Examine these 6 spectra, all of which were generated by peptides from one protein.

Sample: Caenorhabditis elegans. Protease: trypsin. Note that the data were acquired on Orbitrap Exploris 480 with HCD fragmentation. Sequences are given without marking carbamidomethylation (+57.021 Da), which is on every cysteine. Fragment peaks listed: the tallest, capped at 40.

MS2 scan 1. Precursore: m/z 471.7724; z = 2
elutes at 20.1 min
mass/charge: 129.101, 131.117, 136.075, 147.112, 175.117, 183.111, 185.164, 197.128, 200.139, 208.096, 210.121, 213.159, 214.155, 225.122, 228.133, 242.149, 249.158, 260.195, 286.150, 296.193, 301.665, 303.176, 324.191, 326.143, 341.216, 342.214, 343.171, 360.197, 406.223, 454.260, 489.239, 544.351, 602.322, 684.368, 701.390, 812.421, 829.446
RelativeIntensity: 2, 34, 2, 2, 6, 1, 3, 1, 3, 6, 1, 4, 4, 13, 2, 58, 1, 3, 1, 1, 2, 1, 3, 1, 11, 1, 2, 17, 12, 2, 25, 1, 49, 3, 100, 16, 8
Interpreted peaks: {"y1+ +R": 175.117, "y2+ +Q": 303.176, "y3+ +G": 360.197, "y4+ +E": 489.239, "y5+ +I": 602.322, "y5++": 301.665, "y6+ +V": 701.390, "y7+ +Q": 829.446, "b2+ +LQ": 242.149, "b3+ +V": 341.216, "y2-NH3+": 286.150, "y3-NH3+": 343.171, "y6-NH3+": 684.368, "y7-NH3+": 812.421, "y7-H2O++": 406.223, "b2-NH3+": 225.122, "b3-NH3+": 324.191, "a2+": 214.155, "int. VI-CO": 185.164, "int. QV-CO": 200.139, "int. VI": 213.159, "int. QV": 228.133}
Proposed sequence: LQVIEGQR
Posterior probability: 99%

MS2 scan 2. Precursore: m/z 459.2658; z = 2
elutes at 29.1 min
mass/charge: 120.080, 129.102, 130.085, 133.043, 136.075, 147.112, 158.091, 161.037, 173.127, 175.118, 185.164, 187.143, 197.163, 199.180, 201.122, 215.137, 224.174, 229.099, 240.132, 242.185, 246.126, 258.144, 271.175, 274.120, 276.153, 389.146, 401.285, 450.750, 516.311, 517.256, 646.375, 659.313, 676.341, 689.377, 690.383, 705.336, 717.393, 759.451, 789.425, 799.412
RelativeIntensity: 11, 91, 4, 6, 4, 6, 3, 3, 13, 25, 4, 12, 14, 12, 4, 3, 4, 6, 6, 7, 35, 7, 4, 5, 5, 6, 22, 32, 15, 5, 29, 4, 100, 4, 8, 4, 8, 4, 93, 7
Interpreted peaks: {"y1+ +R": 175.118, "y3+ +LL": 401.285, "y4+ +D": 516.311, "y5+ +C": 676.341, "y6+ +L": 789.425, "b2+ +KL": 242.185, "y1-NH3+": 158.091, "y2-NH3+": 271.175, "y5-NH3+": 659.313, "b2-H2O+": 224.174, "parent-NH3++": 450.750, "int. LC-CO": 246.126, "int. LC": 274.120, "int. LCD": 389.146, "immonium C(cam)": 133.043}
Proposed sequence: KLCDLLR
Posterior probability: 99%

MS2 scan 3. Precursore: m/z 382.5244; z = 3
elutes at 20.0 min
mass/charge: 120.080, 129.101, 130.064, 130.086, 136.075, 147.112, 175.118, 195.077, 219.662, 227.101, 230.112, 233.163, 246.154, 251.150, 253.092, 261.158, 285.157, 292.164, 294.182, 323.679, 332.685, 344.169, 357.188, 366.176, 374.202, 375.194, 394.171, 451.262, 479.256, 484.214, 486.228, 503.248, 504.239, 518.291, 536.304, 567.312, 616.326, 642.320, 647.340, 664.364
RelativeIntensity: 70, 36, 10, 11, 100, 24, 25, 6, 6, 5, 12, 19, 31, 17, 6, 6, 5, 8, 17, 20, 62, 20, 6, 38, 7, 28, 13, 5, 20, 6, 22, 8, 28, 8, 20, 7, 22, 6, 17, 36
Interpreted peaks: {"y1+ +R": 175.118, "y2+ +A": 246.154, "y3+ +E": 375.194, "y4+ +E": 504.239, "b2+ +LH": 251.150, "b3+ +D": 366.176, "b4+ +L": 479.256, "b5+ +Y": 642.320, "b8++ +EEA": 486.228, "y3-H2O+": 357.188, "a4+": 451.262, "immonium Y": 136.075}
Proposed sequence: LHDLYEEAR
Posterior probability: 99%

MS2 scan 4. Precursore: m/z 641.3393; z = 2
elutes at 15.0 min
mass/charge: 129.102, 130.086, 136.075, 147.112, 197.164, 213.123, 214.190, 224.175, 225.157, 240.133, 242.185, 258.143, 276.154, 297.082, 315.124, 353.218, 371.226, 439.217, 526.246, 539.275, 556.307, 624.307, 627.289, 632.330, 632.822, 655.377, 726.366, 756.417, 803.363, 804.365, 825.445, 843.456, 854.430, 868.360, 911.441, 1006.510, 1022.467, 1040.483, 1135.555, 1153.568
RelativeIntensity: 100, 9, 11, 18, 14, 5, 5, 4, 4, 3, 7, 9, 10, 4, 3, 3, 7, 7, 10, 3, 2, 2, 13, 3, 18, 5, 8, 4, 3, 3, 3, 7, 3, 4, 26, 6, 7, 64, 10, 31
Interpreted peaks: {"y1+ +K": 147.112, "y2+ +E": 276.154, "y3+ +Y": 439.217, "y4+ +S": 526.246, "y5+ +T": 627.289, "y6+ +V": 726.366, "y7+ +Q": 854.430, "y8+ +G": 911.441, "y9+ +E": 1040.483, "y10+ +I": 1153.568, "b2+ +KI": 242.185, "b3+ +E": 371.226, "b5+ +GQ": 556.307, "b6+ +V": 655.377, "b7+ +T": 756.417, "b8+ +S": 843.456, "b9+ +Y": 1006.510, "b10+ +E": 1135.555, "y1-H2O+": 129.102, "y1-NH3+": 130.086, "y2-H2O+": 258.143, "y9-H2O+": 1022.467, "b2-H2O+": 224.175, "b2-NH3+": 225.157, "b3-H2O+": 353.218, "b5-NH3+": 539.275, "b8-H2O+": 825.445, "a2+": 214.190, "parent-H2O++": 632.330, "parent-NH3++": 632.822, "immonium Y": 136.075}
Proposed sequence: KIEGQVTSYEK
Posterior probability: 99%

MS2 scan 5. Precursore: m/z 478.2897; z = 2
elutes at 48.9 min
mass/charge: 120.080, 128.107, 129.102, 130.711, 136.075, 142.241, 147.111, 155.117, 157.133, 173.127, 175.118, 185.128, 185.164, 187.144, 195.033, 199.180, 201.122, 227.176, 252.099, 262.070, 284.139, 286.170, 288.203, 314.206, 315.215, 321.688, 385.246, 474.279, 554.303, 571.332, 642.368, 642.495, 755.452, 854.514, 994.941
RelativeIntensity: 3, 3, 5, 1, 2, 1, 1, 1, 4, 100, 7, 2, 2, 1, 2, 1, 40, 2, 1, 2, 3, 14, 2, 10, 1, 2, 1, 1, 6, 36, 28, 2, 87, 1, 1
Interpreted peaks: {"y1+ +R": 175.118, "y2+ +L": 288.203, "y3+ +W": 474.279, "y4+ +P": 571.332, "y4++": 286.170, "y5+ +A": 642.368, "y5++": 321.688, "y6+ +L": 755.452, "y7+ +V": 854.514, "b2+ +TV": 201.122, "b3+ +L": 314.206, "b4+ +A": 385.246, "y4-NH3+": 554.303, "a2+": 173.127, "int. LA-CO": 157.133, "int. LA": 185.128, "int. PW": 284.139}
Proposed sequence: TVLAPWLR
Posterior probability: 99%

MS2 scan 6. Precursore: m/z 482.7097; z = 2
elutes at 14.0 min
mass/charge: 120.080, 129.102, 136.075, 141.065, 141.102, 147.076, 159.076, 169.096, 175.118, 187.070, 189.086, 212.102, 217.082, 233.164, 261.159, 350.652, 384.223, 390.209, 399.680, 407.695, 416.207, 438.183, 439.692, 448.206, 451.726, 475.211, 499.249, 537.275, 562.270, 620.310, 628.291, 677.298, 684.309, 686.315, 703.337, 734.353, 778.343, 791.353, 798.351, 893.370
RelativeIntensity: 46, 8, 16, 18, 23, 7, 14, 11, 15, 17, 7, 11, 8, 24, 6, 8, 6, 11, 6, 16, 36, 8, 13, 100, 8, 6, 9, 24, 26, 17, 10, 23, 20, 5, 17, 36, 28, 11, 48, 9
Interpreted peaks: {"y1+ +R": 175.118, "y4+ +NSW": 562.270, "y5+ +D": 677.298, "y6+ +T": 778.343, "y7+ +D": 893.370, "b2+ +AD": 187.070, "y7-H2O++": 438.183, "a2+": 159.076}
Proposed sequence: ADTDNSWR
Posterior probability: 99%

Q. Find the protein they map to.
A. Eukaryotic translation initiation factor 3 subunit A (egl-45, P34339).

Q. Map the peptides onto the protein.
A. TVLAPWLR (145-152), KLCDLLR (197-203), KIEGQVTSYEK (560-570), LHDLYEEAR (735-743), LQVIEGQR (837-844), ADTDNSWR (915-922).

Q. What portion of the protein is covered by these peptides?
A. The protein has 1076 residues and they cover 51 of them (5%).